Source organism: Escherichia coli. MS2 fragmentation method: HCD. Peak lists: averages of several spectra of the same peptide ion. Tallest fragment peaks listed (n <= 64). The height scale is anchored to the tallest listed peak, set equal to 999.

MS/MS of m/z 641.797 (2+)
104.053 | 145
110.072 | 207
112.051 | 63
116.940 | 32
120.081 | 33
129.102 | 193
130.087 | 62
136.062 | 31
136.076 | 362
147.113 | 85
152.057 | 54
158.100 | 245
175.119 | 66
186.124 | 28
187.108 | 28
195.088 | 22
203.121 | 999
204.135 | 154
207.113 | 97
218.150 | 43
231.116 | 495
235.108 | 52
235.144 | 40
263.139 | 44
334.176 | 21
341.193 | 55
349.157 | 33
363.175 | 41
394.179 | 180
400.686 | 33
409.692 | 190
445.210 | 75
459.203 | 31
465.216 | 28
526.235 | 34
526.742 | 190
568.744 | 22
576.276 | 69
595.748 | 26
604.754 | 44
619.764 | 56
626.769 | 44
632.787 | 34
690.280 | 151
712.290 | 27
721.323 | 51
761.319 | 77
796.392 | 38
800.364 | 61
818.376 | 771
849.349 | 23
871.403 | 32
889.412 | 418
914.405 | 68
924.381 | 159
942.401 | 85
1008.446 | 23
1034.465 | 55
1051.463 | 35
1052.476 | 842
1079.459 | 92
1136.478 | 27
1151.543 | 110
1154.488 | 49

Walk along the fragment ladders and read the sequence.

For precursor m/z 641.797 and charge 2+: neutral mass 1281.579 Da.

y-ion series, C-terminus onward, starting at 19.018 (water plus a proton):
y1 147.113: +128.095 = K
y2 204.135: +57.022 = G
y3 341.193: +137.058 = H
y? 721.323: +380.130 = a gap, left open
y? 818.376: +97.053 = P
y? 889.412: +71.036 = A
y? 1052.476: +163.064 = Y
y? 1151.543: +99.067 = V
MH+ - last y ion: 131.04 = M

b-ion series, N-terminus onward, starting at 1.007 (a proton):
b2 231.116: +230.109 = possibly E + T, or M + V
b3 394.179: +163.063 = Y
b4 465.216: +71.037 = A
b? 942.401: +477.185 = a gap, left open
b? 1079.459: +137.058 = H
b? 1136.478: +57.019 = G
What is left from the last b ion to MH+ less water: 128.10 = K

Combined: MVYAP(380.130 Da)HGK. These steps give only the mass of each gap.

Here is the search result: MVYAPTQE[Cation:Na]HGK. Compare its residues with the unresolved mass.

380.130 Da is TQE[Cation:Na], whose residues add up to 380.131.
Whole peptide: calculated 1281.579 Da, measured 1281.579.

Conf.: 0.99
Peak annotations:
104.053  imm M
110.072  imm H
129.102  y1-H2O
130.087  y1-NH3
136.076  imm Y
147.113  y1
186.124  y2-H2O
187.108  y2-NH3
195.088  int. HG
203.121  a2
204.135  y2
207.113  int. YA-CO
231.116  b2
235.108  int. YA
235.144  int. VY-CO
263.139  int. VY
334.176  int. VYA
341.193  y3
394.179  b3
400.686  y7-H2O++
409.692  y7++
445.210  y8++
465.216  b4
526.742  y9++
568.744  b10++
576.276  y10++
632.787  precursor-H2O++
721.323  y6
800.364  y7-H2O
818.376  y7
871.403  y8-H2O
889.412  y8
914.405  a8
924.381  b8-H2O
942.401  b8
1034.465  y9-H2O
1051.463  a9
1052.476  y9
1079.459  b9
1136.478  b10
1151.543  y10